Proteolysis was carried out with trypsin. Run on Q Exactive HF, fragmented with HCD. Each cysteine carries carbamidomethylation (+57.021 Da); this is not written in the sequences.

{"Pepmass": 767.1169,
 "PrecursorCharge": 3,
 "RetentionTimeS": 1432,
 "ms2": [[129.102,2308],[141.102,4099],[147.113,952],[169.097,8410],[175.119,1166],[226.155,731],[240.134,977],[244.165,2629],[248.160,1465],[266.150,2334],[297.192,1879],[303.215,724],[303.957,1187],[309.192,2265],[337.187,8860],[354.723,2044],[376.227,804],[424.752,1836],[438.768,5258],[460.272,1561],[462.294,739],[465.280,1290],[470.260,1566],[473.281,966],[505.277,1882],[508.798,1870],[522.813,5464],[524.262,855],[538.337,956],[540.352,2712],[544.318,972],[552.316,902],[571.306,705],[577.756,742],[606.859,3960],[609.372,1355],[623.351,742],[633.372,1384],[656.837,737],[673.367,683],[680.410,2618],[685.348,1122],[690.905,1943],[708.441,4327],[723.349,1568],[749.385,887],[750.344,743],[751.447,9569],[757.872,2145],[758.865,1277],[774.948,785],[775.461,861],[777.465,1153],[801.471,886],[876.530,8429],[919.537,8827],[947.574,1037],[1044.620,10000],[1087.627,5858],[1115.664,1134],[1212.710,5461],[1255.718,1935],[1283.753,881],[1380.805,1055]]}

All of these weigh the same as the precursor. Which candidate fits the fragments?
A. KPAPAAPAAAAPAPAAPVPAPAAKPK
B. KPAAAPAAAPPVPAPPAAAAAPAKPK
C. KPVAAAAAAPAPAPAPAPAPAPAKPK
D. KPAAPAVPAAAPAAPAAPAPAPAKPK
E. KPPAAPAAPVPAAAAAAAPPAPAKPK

Choose C, KPVAAAAAAPAPAPAPAPAPAPAKPK. The number of matched b and y ions is 7 for A, 5 for B, 30 for C, 13 for D and 12 for E.

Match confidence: 99%
Fragment assignments: y1-18 = 129.102 | AP-28 internal = 141.102 | y1 = 147.113 | AP internal = 169.097 | b2 = 226.155 | AAP internal = 240.134 | y2 = 244.165 | PAP internal = 266.150 | PAK internal = 297.192 | APAP internal = 337.187 | y7^2 = 354.723 | b9^2 = 376.227 | b10^2 = 424.752 | y9^2 = 438.768 | b11^2 = 460.272 | PAPAK internal = 465.280 | PAPAPA internal = 505.277 | b12^2 = 508.798 | y11^2 = 522.813 | b6 = 538.337 | y5 = 540.352 | b13^2 = 544.318 | y13^2 = 606.859 | b7 = 609.372 | b8 = 680.410 | y15^2 = 690.905 | y7 = 708.441 | b9 = 751.447 | y17^2 = 774.948 | y9 = 876.530 | b11 = 919.537 | y10 = 947.574 | y11 = 1044.620 | b13 = 1087.627 | y12 = 1115.664 | y13 = 1212.710 | b15 = 1255.718 | y14 = 1283.753 | y15 = 1380.805